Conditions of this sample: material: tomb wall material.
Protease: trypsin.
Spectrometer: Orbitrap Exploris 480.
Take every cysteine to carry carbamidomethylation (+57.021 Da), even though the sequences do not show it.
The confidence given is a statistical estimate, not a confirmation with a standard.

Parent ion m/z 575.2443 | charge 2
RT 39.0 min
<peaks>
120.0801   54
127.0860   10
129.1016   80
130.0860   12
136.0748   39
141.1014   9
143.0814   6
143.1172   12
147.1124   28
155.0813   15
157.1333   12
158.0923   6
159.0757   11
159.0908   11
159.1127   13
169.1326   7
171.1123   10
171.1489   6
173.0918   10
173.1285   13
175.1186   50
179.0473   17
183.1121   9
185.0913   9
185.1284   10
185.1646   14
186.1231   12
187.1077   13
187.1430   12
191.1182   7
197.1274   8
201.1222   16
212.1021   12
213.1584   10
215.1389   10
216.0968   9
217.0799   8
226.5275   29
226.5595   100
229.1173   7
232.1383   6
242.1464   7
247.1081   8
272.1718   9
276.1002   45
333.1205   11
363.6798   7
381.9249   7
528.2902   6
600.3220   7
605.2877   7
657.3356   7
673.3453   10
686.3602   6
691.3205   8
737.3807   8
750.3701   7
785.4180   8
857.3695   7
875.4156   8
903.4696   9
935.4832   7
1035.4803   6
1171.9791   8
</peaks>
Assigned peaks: 159.0908 [imm. W] | 179.0473 [y1] | 276.1002 [y2] | 333.1205 [y3] | 657.3356 [b5] | 857.3695 [b7-17]
Possible peptides:
  KLWDNCGPC: 90%
PTMs: only the fixed ones; Mass error: -0.2 ppm; Share of listed intensity explained: 10%; Bonds covered: 4 of 8; Precursor neutral mass: 1148.474 Da